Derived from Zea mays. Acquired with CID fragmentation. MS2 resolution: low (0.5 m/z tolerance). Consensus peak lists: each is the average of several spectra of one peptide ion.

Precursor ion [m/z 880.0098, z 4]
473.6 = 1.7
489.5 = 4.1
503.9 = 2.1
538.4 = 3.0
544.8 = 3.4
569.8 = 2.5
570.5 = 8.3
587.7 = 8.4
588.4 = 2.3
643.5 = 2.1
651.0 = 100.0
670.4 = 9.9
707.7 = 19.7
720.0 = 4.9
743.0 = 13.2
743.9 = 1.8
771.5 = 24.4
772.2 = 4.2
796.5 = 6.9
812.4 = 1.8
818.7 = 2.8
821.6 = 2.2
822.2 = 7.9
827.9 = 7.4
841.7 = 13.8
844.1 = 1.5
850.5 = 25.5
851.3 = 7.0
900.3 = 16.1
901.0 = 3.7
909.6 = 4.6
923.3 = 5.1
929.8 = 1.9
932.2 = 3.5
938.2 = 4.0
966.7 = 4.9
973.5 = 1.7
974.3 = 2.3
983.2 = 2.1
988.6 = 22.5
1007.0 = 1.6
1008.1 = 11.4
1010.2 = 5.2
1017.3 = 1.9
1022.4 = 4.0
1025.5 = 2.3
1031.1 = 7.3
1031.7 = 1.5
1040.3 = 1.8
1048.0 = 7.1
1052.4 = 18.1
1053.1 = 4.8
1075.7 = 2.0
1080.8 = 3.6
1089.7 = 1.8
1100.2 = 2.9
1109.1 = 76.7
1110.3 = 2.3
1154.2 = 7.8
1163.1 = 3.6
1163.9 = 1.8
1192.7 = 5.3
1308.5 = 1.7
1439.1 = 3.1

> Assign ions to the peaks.
489.5 y2 +LK[TMT6plex]; 651.0 y7(2+); 707.7 y8(2+) +I; 743.0 y9(2+) +A; 771.5 y10(2+) +G; 822.2 y11(2+) +T; 850.5 y12(2+) +G; 932.2 y13(2+) +Y; 1163.1 y17(2+); 570.5 b4; 796.5 b6 +PE; 1192.7 b10; 670.4 b11(2+) +F; 909.6 b15(2+); 938.2 b16(2+) +G; 1052.4 b19(2+) +TGA; 1109.1 b20(2+) +I; 1075.7 b9-H2O; 1008.1 b18-H2O(2+); 1100.2 b20-H2O(2+); 988.6 b17(2+) or b8-H2O

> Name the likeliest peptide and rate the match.
[TMT6plex]-AIGVPEPLSVFVDTYGTGAIPDK[TMT6plex]EILK[TMT6plex]
Confidence: 99%

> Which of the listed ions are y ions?
y2, y7, y8, y9, y10, y11, y12, y13 and y17.